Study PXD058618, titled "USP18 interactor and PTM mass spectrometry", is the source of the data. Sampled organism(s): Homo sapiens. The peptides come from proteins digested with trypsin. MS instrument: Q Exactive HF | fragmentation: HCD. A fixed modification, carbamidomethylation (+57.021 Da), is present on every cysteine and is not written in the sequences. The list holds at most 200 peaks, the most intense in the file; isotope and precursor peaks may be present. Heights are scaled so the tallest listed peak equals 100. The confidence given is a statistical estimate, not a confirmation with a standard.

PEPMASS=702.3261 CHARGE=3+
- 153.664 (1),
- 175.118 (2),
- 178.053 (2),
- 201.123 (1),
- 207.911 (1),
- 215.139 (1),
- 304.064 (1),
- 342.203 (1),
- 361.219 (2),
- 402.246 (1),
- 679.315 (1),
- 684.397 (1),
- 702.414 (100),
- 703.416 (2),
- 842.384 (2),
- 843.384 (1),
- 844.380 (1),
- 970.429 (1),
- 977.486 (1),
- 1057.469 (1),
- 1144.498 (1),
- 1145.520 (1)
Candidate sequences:
1. LEGM[+15.9949]LSQSVSSQYNM[+31.9898]AGVR (40%)
Peak assignments: y1 at 175.118, internal-LS at 201.123, a2 at 215.139, y4 at 402.246, y6 at 679.315, y7 at 842.384, y7 iso1 at 843.384, y7 iso2 at 844.380, y8 at 970.429, y9 at 1057.469, y10 at 1144.498